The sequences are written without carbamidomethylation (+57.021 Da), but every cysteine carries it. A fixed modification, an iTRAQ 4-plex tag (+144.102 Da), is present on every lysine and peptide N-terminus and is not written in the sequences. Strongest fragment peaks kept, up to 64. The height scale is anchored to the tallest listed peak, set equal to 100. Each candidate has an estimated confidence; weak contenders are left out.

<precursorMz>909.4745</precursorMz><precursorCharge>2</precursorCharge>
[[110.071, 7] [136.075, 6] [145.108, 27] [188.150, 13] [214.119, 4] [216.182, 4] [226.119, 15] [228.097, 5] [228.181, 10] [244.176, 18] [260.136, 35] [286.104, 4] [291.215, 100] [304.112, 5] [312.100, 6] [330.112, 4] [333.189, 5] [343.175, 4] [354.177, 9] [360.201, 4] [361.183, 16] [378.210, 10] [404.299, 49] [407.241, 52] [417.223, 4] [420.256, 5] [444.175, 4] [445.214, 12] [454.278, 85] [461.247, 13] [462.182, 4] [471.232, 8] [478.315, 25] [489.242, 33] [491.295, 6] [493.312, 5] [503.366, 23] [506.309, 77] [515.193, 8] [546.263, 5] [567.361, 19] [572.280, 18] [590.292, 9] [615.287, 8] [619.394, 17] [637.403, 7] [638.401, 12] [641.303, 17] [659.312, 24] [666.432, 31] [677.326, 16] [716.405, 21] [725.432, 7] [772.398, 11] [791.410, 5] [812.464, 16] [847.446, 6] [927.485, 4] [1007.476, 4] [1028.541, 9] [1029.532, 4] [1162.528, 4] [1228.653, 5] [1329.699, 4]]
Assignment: DTQTSITDSSAIYK
Match probability: 0.99
Species: Mus musculus | Measured neutral mass: 1816.934 Da
Interpreted peaks: 136.075 (imm Y), 145.108 (intact tag), 260.136 (b1), 286.104 (internal TDS-H2O), 291.215 (y1), 304.112 (internal TDS), 333.189 (a2), 343.175 (b2-H2O), 361.183 (b2), 454.278 (y2), 461.247 (a3), 471.232 (b3-H2O), 489.242 (b3), 567.361 (y3), 572.280 (b4-H2O), 590.292 (b4), 638.401 (y4), 659.312 (b5-H2O), 677.326 (b5), 725.432 (y5), 772.398 (b6-H2O), 812.464 (y6), 927.485 (y7), 1028.541 (y8), 1162.528 (b10-H2O), 1228.653 (y10), 1329.699 (y11)

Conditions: The sample material stems from Mus musculus. Peptides were produced with trypsin as the protease. Tandem mass spectra were obtained on Q Exactive.